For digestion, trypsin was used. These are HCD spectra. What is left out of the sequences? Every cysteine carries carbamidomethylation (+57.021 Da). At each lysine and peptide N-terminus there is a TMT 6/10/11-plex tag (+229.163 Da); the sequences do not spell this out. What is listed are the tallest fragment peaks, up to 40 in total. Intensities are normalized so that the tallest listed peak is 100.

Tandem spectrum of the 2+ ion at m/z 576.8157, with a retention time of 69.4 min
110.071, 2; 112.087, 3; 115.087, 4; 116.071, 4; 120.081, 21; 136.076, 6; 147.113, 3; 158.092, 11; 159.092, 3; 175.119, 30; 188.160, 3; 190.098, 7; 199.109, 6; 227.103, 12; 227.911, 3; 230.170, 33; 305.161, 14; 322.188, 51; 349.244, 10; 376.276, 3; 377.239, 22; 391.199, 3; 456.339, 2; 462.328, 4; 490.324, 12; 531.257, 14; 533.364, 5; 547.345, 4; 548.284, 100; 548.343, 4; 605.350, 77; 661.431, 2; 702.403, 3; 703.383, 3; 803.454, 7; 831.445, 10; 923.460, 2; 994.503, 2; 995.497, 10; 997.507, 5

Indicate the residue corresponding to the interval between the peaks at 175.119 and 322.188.
Measured gap 147.069 versus residue mass 147.068: a match to phenylalanine (F).

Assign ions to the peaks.
175.119	y1 +R
322.188	y2 +F
548.284	y4 +PE
377.239	b1 +F
490.324	b2 +L
605.350	b3 +D
702.403	b4 +P
831.445	b5 +E
158.092	y1-NH3
305.161	y2-NH3
531.257	y4-NH3
349.244	a1
462.328	a2
803.454	a5
199.109	int. PE-CO
227.103	int. PE
112.087	R-NH3 immonium
120.081	F immonium
230.170	tag ion

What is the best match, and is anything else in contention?
1. FLDPEFR - 99%

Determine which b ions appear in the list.
b1, b2, b3, b4 and b5.

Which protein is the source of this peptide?
Zinc finger protein 318 (ZNF318, Q5VUA4), residues 310 to 316.

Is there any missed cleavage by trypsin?
Missed sites: 0.